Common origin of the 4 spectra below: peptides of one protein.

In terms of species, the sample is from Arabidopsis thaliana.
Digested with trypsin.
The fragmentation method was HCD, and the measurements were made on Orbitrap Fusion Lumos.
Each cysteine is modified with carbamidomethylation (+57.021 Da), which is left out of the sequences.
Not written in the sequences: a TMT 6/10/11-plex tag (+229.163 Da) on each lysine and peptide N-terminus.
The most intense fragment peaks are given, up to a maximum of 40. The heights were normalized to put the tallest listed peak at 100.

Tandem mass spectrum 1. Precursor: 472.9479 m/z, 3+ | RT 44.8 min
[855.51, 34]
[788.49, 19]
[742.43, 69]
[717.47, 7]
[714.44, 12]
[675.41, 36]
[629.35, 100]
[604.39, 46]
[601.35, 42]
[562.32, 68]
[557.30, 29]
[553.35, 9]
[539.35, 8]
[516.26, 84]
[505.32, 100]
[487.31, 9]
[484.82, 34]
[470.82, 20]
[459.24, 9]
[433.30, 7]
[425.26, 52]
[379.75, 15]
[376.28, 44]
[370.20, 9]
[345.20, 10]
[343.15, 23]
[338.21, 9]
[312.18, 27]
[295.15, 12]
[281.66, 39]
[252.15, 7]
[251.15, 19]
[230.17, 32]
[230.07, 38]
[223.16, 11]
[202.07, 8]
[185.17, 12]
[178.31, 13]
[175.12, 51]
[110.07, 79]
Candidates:
* DNGLLLHIHR | near certain, 99%
Assigned peaks:
Imm-H	110.07
y1	175.12
int. LH-CO	223.16
cleaved tag	230.17
int. LH	251.15
y4++	281.66
y2-NH3	295.15
y2	312.18
y5++	338.21
b1	345.20
y3	425.26
b2	459.24
b3	516.26
y4	562.32
a4	601.35
b4	629.35
y5	675.41
a5	714.44
b5	742.43
y6	788.49
b6	855.51

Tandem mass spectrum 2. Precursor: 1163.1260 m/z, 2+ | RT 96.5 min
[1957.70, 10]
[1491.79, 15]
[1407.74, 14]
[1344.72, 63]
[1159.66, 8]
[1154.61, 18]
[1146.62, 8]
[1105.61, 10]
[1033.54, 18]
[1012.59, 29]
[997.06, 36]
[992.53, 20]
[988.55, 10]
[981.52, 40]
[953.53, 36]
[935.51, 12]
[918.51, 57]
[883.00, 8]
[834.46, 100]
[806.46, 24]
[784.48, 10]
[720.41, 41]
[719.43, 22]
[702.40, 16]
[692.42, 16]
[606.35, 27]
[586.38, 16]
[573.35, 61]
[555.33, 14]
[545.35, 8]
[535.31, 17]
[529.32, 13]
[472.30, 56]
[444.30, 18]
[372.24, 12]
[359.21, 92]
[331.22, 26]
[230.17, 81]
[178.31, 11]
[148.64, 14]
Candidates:
* EITFNFPTIDKLDGQE | near certain, 99%
Assigned peaks:
cleaved tag	230.17
a1	331.22
b1	359.21
a2	444.30
b2	472.30
a3	545.35
b3-H2O	555.33
b3	573.35
int. IDK	586.38
a4	692.42
b4-H2O	702.40
b4	720.41
int. PTIDK	784.48
a5	806.46
b5	834.46
b11++	883.00
y6	918.51
a6	953.53
b6	981.52
b13-NH3++	988.55
b13++	997.06
y7	1033.54
y8	1146.62
p-NH3++	1154.61
y10	1344.72
b10	1407.74
y11	1491.79

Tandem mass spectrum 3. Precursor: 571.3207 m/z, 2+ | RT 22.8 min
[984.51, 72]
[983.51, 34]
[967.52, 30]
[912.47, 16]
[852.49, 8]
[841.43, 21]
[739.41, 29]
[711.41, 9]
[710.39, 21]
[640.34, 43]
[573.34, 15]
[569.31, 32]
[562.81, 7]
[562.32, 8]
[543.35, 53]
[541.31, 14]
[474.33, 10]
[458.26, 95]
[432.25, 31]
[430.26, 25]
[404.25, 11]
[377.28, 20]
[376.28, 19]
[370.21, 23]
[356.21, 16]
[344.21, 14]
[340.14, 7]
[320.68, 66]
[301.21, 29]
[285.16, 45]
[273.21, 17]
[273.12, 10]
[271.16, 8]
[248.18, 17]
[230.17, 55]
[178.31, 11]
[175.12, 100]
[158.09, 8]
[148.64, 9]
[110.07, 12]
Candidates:
* AMHAVIDR | near certain, 99%
Assigned peaks:
Imm-H	110.07
y1-NH3	158.09
y1	175.12
cleaved tag	230.17
y2-NH3	273.12
a1	273.21
b1	301.21
b4++	320.68
int. MHA	340.14
b5++	370.21
a2	404.25
b2	432.25
a3	541.31
p-H2O++	562.32
p-NH3++	562.81
b3	569.31
y5	573.34
b4	640.34
y6	710.39
b5	739.41
y7	841.43
b6	852.49
b7	967.52

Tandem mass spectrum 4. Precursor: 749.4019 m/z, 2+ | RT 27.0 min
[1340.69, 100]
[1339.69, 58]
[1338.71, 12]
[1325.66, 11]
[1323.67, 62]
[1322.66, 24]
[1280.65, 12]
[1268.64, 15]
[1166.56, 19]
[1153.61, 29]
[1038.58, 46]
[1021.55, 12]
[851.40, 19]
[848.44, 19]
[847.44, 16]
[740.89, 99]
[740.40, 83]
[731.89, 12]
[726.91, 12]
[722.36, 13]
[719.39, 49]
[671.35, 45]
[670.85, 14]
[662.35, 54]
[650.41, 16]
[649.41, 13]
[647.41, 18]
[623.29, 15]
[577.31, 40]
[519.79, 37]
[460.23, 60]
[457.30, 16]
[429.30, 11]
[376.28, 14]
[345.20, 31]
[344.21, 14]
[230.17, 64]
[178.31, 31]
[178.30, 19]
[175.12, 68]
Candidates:
* DDYVEKDR | near certain, 98%
Assigned peaks:
y1	175.12
cleaved tag	230.17
b1	345.20
b2	460.23
y6++	519.79
y7++	577.31
b3	623.29
y3	647.41
b7++	662.35
b4	722.36
p-H2O++	740.40
p-NH3++	740.89
b5	851.40
y6-NH3	1021.55
y6	1038.58
y7	1153.61

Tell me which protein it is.
Ribulose bisphosphate carboxylase large chain (rbcL, O03042).

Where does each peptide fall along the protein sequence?
DNGLLLHIHR (286-295), AMHAVIDR (296-303), DDYVEKDR (351-358), EITFNFPTIDKLDGQE (464-479).

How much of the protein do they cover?
Out of 479 residues, 42; that is 9%.